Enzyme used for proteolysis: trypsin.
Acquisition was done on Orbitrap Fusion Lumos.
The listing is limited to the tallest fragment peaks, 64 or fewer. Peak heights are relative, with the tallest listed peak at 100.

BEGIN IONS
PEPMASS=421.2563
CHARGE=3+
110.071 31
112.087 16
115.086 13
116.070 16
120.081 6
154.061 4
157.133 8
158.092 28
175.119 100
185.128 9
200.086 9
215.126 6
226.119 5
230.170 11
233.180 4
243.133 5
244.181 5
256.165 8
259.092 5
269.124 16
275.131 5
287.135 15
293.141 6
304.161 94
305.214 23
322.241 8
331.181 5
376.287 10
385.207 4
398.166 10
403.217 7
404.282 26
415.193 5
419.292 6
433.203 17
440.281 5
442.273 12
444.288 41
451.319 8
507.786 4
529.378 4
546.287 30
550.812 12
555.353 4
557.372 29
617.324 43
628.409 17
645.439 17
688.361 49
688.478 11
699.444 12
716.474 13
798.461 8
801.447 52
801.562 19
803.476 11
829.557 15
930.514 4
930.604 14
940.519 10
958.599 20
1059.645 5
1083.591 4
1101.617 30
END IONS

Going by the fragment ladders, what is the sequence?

The precursor sits at m/z 421.2563 with charge 3+, so the neutral mass is 1260.747 Da.

The y ladder begins at 19.018 (water plus a proton) and is read from the C-terminus:
y1 175.119: +156.101 = R
y2 304.161: +129.042 = E
y3 433.203: +129.042 = E
y4 546.287: +113.084 = L/I
y5 617.324: +71.037 = A
y6 688.361: +71.037 = A
y7 801.447: +113.086 = L/I
Last y -> MH+ (whole peptide): 460.31 = R with the terminal +304.21

Series: b; read from: N-terminus; start: a proton (1.007):
b ion 645.439: +644.432 = an unassigned stretch
b ion 716.474: +71.035 = A
b ion 829.557: +113.083 = L/I
b ion 958.599: +129.042 = E
Delta (MH+ - H2O - last b): 285.14 = a gap, perhaps E + R, or V + W

The match is the peptide (+304.21)-RLAALEER. Its calculated mass is 1260.747 Da. The ladders do not distinguish L from I.

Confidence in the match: 99%
Fragment matches: y1 +R at 175.119 | y2 +E at 304.161 | y3 +E at 433.203 | y4 +L at 546.287 | y5 +A at 617.324 | y6 +A at 688.361 | y7 +L at 801.447 | b3 +(+304.21)-RLA at 645.439 | b4 +A at 716.474 | b5 +L at 829.557 | b6 +E at 958.599 | y1-17 at 158.092 | y2-17 at 287.135 | y3-18 at 415.193 | b2-17 at 557.372 | b3-17 at 628.409 | b4-17 at 699.444 | a4 at 688.478 | a5 at 801.562 | a6 at 930.604 | int(LA-28) at 157.133 | int(LA) at 185.128 | int(LE) at 243.133 | int(LAA) at 256.165 | int(EE) at 259.092 | int(AALE) at 385.207 | R-17 immonium at 112.087 | cleaved tag at 305.214